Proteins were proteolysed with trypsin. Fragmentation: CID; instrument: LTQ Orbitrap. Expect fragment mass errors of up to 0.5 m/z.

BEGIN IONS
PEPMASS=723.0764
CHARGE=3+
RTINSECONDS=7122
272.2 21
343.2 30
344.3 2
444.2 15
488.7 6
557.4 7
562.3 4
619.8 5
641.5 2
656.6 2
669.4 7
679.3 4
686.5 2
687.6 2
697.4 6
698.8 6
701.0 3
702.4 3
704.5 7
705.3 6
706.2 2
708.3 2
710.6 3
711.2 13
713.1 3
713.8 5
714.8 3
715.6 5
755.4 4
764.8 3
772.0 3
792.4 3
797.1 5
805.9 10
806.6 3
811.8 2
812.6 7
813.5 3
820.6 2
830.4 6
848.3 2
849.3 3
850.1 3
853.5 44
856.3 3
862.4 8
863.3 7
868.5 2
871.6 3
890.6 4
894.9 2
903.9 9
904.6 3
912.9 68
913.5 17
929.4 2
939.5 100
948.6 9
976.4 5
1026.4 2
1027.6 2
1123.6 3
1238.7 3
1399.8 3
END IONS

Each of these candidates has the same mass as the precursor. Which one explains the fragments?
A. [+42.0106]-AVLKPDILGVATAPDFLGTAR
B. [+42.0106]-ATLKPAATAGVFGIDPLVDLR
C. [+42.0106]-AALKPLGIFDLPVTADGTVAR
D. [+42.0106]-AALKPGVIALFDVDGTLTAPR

D, [+42.0106]-AALKPGVIALFDVDGTLTAPR.

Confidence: confident, 99%
Fragment ions:
- b19-H2O 2+, 939.5
- b18 2+, 912.9
- b17-H2O 2+, 853.5
- y3, 343.2
- y2, 272.2
- y4, 444.2
- b16 2+, 805.9
- b18-H2O 2+, 903.9
- b19 2+, 948.6
- b17 2+ or y17-H2O 2+, 862.4
- b13 2+, 669.4
- y5, 557.4
- b10 2+, 488.7
- y7-H2O, 697.4
- y8, 830.4
- b12 2+, 619.8
- b7, 679.3
- b15 2+, 755.4
- b11, 1123.6
- y17 2+, 871.6
- b12, 1238.7
- y20 2+, 1027.6